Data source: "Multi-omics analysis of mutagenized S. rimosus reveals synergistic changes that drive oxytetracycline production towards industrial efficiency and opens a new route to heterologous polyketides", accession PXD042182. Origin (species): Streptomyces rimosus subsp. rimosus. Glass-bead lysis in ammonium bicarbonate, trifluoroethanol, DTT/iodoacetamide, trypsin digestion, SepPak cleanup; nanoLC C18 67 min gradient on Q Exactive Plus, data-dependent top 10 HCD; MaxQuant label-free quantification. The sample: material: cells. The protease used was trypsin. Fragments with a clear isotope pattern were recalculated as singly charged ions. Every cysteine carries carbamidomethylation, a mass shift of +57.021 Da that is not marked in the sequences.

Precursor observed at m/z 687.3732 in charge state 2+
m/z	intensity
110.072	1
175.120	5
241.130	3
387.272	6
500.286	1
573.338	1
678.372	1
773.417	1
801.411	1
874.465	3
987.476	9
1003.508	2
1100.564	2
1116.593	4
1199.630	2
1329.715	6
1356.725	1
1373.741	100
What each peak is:
y1	175.12
b2-NH3	241.13
y3	387.27
b4	500.29
y5	573.34
precursor-H2O²⁺	678.37
y7	773.42
b7	801.41
y8	874.47
b9	987.48
y9	1003.51
b10	1100.56
y10	1116.59
b11	1199.63
precursor	1373.74
Ranked matches:
  TRLETAEADIVR, 99%
Theoretical neutral mass: 1372.7310 Da; Protein's organism: Streptomyces rimosus; Neutral mass: 1372.732 Da; Residues the ladder does not order: T1-R2, A6-E7, A8-D9